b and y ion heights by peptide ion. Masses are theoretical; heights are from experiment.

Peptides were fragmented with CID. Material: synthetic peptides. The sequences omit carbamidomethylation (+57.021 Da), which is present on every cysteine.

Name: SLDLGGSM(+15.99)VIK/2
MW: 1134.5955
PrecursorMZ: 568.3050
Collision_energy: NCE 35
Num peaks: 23
201.12 15 b2
260.20 4 y2
297.17 1 y5++
316.15 41 b3
325.68 1 y6++
354.19 1 y7++
359.27 3 y3
429.23 21 b4
468.25 12 y9++
486.26 15 b5
506.30 3 y4
524.79 3 y10++
543.28 3 b6
593.33 6 y5
630.31 1 b7
650.35 31 y6
707.38 100 y7
777.34 2 b8
820.46 25 y8
876.41 6 b9
935.49 53 y9
989.50 24 b10
1048.57 1 y10

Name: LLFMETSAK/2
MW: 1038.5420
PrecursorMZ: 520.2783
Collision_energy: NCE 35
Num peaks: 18
147.11 1 y1
218.15 1 y2
227.18 25 b2
268.14 1 y5++
305.18 2 y3
374.24 7 b3
406.23 4 y4
407.19 10 y7++
463.74 1 y8++
505.28 2 b4
535.27 7 y5
634.33 2 b5
666.31 16 y6
735.37 1 b6
813.38 100 y7
822.41 1 b7
893.44 1 b8
926.47 2 y8

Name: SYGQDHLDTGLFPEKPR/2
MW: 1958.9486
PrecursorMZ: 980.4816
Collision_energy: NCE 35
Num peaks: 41
272.17 1 y2
308.12 1 b3
400.27 19 y3
436.18 1 b4
458.69 1 b8++
472.27 1 y8++
509.22 1 b9++
529.31 2 y4
551.21 6 b5
580.31 1 y10++
594.27 1 b11++
626.36 99 y5
688.27 15 b6
705.38 45 y12++
716.33 1 b13++
762.89 9 y13++
773.43 50 y6
780.85 1 b14++
801.35 25 b7
826.92 3 y14++
844.90 1 b15++
855.43 30 y15++
886.51 9 y7
893.43 2 b16++
916.38 79 b8
943.54 30 y8
1017.43 8 b9
1044.58 100 y9
1074.45 6 b10
1159.61 67 y10
1187.53 30 b11
1272.69 32 y11
1334.60 66 b12
1409.75 27 y12
1431.65 1 b13
1524.78 5 y13
1560.70 12 b14
1652.84 1 y14
1688.79 7 b15
1709.86 1 y15
1785.84 2 b16

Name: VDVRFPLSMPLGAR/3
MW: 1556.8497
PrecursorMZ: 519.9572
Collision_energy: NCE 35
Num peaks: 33
175.12 1 y1
215.10 3 b2
246.16 1 y2
257.16 37 y5++
303.18 11 y3
309.17 1 b5++
314.17 1 b3
322.68 9 y6++
357.70 3 b6++
366.20 3 y7++
414.24 16 b7++
416.26 10 y4
457.76 15 b8++
470.27 1 b4
471.27 2 y9++
513.31 100 y5
544.80 1 y10++
571.80 4 b10++
617.34 2 b5
622.85 2 y11++
628.35 4 b11++
644.35 7 y6
656.86 4 b12++
672.38 15 y12++
692.38 1 b13++
714.39 1 b6
729.90 5 y13++
731.39 20 y7
827.48 7 b7
844.47 1 y8
914.51 9 b8
941.52 1 y9
1045.55 14 b9

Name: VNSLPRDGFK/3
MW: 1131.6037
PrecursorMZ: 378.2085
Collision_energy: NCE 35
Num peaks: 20
147.11 1 y1
176.10 1 y3++
214.12 12 b2
294.18 1 y2
301.15 1 b3
311.67 1 y5++
334.20 1 b6++
351.20 2 y3
360.20 19 y6++
391.71 1 b7++
414.23 1 b4
416.74 6 y7++
420.22 1 b8++
460.25 100 y8++
466.23 1 y4
511.29 1 b5
517.27 81 y9++
667.39 1 b6
719.38 1 y6
839.44 1 b8

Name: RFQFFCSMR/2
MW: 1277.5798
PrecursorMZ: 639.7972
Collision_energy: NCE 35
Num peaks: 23
277.11 2 y4++
290.16 3 b4++
304.18 10 b2
306.16 8 y2
350.65 1 y5++
363.69 4 b5++
393.19 12 y3
424.18 4 y6++
432.24 24 b3
443.71 2 b6++
487.22 4 b7++
552.74 10 b8++
553.22 25 y4
561.75 5 y8++
579.30 45 b4
700.29 26 y5
726.37 59 b5
847.36 38 y6
886.40 51 b6
973.43 59 b7
975.42 53 y7
1104.48 75 b8
1122.49 100 y8

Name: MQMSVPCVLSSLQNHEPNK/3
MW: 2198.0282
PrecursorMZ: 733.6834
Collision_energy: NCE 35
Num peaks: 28
244.13 1 y4++
260.11 8 b2
261.16 2 y2
358.21 1 y3
391.15 3 b3
478.18 1 b4
487.25 5 y4
490.25 2 y8++
577.25 4 b5
577.28 4 y10++
624.31 2 y5
633.83 1 y11++
674.30 1 b6
763.38 1 y13++
811.90 56 y14++
861.44 8 y15++
866.41 1 y7
904.95 35 y16++
921.42 3 b16++
933.40 1 b8
970.47 100 y17++
979.50 1 y8
1026.97 3 b18++
1034.50 5 y18++
1066.53 1 y9
1153.56 1 y10
1266.64 1 y11
1365.71 1 y12

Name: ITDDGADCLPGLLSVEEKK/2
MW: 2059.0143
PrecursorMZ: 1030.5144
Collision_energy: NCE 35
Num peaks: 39
330.17 1 b3
404.25 2 y3
445.19 2 b4
502.21 1 b5
533.29 5 y4
550.32 1 y10++
573.25 2 b6
632.36 5 y5
686.88 2 y12++
688.28 7 b7
719.39 17 y6
744.39 2 y13++
779.91 1 y14++
808.42 34 y15++
832.48 14 y7
848.31 6 b8
865.94 19 y16++
923.45 12 y17++
945.56 4 y8
957.46 1 b18++
961.39 10 b9
1002.58 6 y9
1058.45 1 b10
1099.64 100 y10
1115.47 1 b11
1212.72 12 y11
1228.55 3 b12
1341.64 4 b13
1372.75 24 y12
1428.67 1 b14
1487.78 8 y13
1527.74 2 b15
1558.81 1 y14
1615.84 3 y15
1656.78 1 b16
1730.86 1 y16
1785.82 2 b17
1845.89 1 y17
1913.92 1 b18

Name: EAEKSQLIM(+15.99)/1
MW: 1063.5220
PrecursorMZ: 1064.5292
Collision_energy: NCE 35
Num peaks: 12
330.13 1 b3
392.22 1 y3
458.22 4 b4
520.28 4 y4
545.26 5 b5
607.31 8 y5
673.32 11 b6
735.41 16 y6
786.40 30 b7
864.45 18 y7
899.48 100 b8
935.49 3 y8

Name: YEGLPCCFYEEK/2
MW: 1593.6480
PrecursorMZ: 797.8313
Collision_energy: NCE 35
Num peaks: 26
276.16 1 y2
293.11 7 b2
350.13 16 b3
405.20 1 y3
438.18 1 y6++
463.22 10 b4
518.20 1 y7++
560.27 1 b5
566.73 15 y8++
568.26 2 y4
623.27 2 y9++
651.78 3 y10++
715.33 2 y5
716.30 2 y11++
720.30 1 b6
875.36 2 y6
880.33 1 b7
1027.40 2 b8
1035.39 2 y7
1132.44 100 y8
1190.46 2 b9
1245.53 1 y9
1302.55 9 y10
1319.51 2 b10
1431.59 1 y11
1448.55 2 b11